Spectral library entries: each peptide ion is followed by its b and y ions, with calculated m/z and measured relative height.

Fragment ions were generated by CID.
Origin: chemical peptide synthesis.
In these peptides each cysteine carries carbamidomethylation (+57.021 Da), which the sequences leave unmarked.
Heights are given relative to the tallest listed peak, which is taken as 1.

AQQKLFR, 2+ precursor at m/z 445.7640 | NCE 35
> 175.119 / 0.097 (y1)
> 200.103 / 0.351 (b2)
> 228.632 / 0.005 (b4++)
> 282.187 / 0.007 (y4++)
> 285.174 / 0.005 (b5++)
> 322.187 / 0.371 (y2)
> 328.162 / 0.127 (b3)
> 346.216 / 0.087 (y5++)
> 358.708 / 0.004 (b6++)
> 410.245 / 0.075 (y6++)
> 435.271 / 0.535 (y3)
> 456.257 / 0.032 (b4)
> 563.366 / 0.613 (y4)
> 569.341 / 0.110 (b5)
> 691.425 / 1.000 (y5)
> 716.409 / 0.083 (b6)
> 819.484 / 0.004 (y6)

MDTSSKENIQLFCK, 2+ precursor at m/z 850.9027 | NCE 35
> 247.075 / 0.005 (b2)
> 307.143 / 0.147 (y2)
> 348.122 / 0.021 (b3)
> 390.166 / 0.010 (b7++)
> 435.154 / 0.010 (b4)
> 447.187 / 0.005 (b8++)
> 454.212 / 0.207 (y3)
> 522.186 / 0.024 (b5)
> 526.266 / 0.002 (y8++)
> 567.296 / 0.208 (y4)
> 590.313 / 0.039 (y9++)
> 624.300 / 0.039 (b11++)
> 633.829 / 0.073 (y10++)
> 650.281 / 0.046 (b6)
> 677.345 / 0.160 (y11++)
> 695.354 / 0.174 (y5)
> 697.835 / 0.017 (b12++)
> 727.869 / 1.000 (y12++)
> 779.324 / 0.096 (b7)
> 785.383 / 0.101 (y13++)
> 808.439 / 0.096 (y6)
> 893.367 / 0.051 (b8)
> 922.482 / 0.238 (y7)
> 1006.451 / 0.156 (b9)
> 1051.524 / 0.417 (y8)
> 1134.510 / 0.111 (b10)
> 1179.619 / 0.168 (y9)
> 1247.594 / 0.156 (b11)
> 1266.651 / 0.123 (y10)
> 1353.683 / 0.050 (y11)
> 1394.662 / 0.155 (b12)
> 1454.731 / 0.019 (y12)
> 1554.693 / 0.042 (b13)
> 1569.758 / 0.004 (y13)

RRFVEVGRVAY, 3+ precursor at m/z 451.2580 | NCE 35
> 157.108 / 0.015 (b2++)
> 182.081 / 0.066 (y1)
> 230.643 / 0.021 (b3++)
> 253.118 / 0.026 (y2)
> 280.177 / 0.013 (b4++)
> 283.158 / 0.007 (y5++)
> 313.210 / 0.012 (b2)
> 332.692 / 0.007 (y6++)
> 344.698 / 0.107 (b5++)
> 352.187 / 0.022 (y3)
> 394.232 / 0.011 (b6++)
> 397.214 / 1.000 (y7++)
> 422.743 / 0.028 (b7++)
> 446.748 / 0.001 (y8++)
> 460.278 / 0.001 (b3)
> 500.794 / 0.011 (b8++)
> 508.288 / 0.006 (y4)
> 520.282 / 0.008 (y9++)
> 550.328 / 0.008 (b9++)
> 559.346 / 0.002 (b4)
> 565.309 / 0.118 (y5)
> 585.846 / 0.009 (b10++)
> 598.333 / 0.009 (y10++)
> 664.378 / 0.097 (y6)
> 688.389 / 0.005 (b5)
> 793.420 / 0.020 (y7)
> 892.489 / 0.006 (y8)
> 1039.557 / 0.006 (y9)

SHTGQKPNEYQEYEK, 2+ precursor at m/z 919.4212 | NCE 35
> 276.155 / 0.017 (y2)
> 326.146 / 0.061 (b3)
> 383.167 / 0.014 (b4)
> 439.219 / 0.144 (y3)
> 490.233 / 0.010 (b9++)
> 511.226 / 0.165 (b5)
> 568.261 / 0.063 (y4)
> 571.765 / 0.006 (b10++)
> 635.794 / 0.021 (b11++)
> 639.321 / 0.249 (b6)
> 664.312 / 0.024 (y10++)
> 696.320 / 0.065 (y5)
> 700.315 / 0.070 (b12++)
> 728.341 / 0.020 (y11++)
> 736.374 / 0.005 (b7)
> 756.852 / 0.091 (y12++)
> 781.847 / 0.056 (b13++)
> 807.376 / 0.607 (y13++)
> 846.368 / 0.412 (b14++)
> 850.417 / 0.038 (b8)
> 859.383 / 0.150 (y6)
> 875.905 / 0.046 (y14++)
> 979.459 / 0.089 (b9)
> 988.426 / 0.024 (y7)
> 1102.469 / 0.019 (y8)
> 1142.522 / 0.092 (b10)
> 1199.521 / 1.000 (y9)
> 1270.581 / 0.109 (b11)
> 1327.616 / 0.195 (y10)
> 1399.624 / 0.208 (b12)
> 1455.675 / 0.018 (y11)
> 1512.697 / 0.219 (y12)
> 1562.687 / 0.079 (b13)
> 1613.744 / 0.114 (y13)
> 1691.730 / 0.025 (b14)

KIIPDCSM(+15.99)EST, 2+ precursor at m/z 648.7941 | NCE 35
> 207.098 / 0.010 (y2)
> 242.186 / 0.010 (b2)
> 284.179 / 0.001 (b5++)
> 336.140 / 0.004 (y3)
> 355.270 / 0.489 (b3)
> 364.194 / 0.002 (b6++)
> 452.323 / 0.006 (b4)
> 481.228 / 0.002 (b8++)
> 483.176 / 0.006 (y4)
> 545.749 / 0.020 (b9++)
> 567.350 / 0.029 (b5)
> 570.208 / 0.018 (y5)
> 589.265 / 0.122 (b10++)
> 727.381 / 0.027 (b6)
> 730.238 / 0.017 (y6)
> 814.413 / 0.009 (b7)
> 845.265 / 0.009 (y7)
> 942.318 / 1.000 (y8)
> 961.448 / 0.020 (b8)
> 1055.402 / 0.022 (y9)
> 1090.491 / 0.059 (b9)
> 1168.486 / 0.002 (y10)
> 1177.523 / 0.011 (b10)

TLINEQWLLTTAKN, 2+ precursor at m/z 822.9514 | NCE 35
> 261.156 / 0.095 (y2)
> 328.223 / 0.077 (b3)
> 332.193 / 0.120 (y3)
> 433.241 / 0.340 (y4)
> 442.266 / 0.051 (b4)
> 534.288 / 1.000 (y5)
> 571.309 / 0.157 (b5)
> 602.322 / 0.022 (y10++)
> 647.372 / 0.730 (y6)
> 659.344 / 0.042 (y11++)
> 699.367 / 0.173 (b6)
> 715.886 / 0.738 (y12++)
> 756.925 / 0.425 (b13++)
> 760.456 / 0.417 (y7)
> 772.428 / 0.070 (y13++)
> 885.446 / 0.208 (b7)
> 946.536 / 0.447 (y8)
> 998.531 / 0.374 (b8)
> 1074.594 / 0.314 (y9)
> 1111.615 / 0.516 (b9)
> 1203.637 / 0.164 (y10)
> 1212.662 / 0.222 (b10)
> 1313.710 / 0.043 (b11)
> 1317.680 / 0.489 (y11)
> 1384.747 / 0.126 (b12)
> 1430.764 / 0.141 (y12)
> 1512.842 / 0.009 (b13)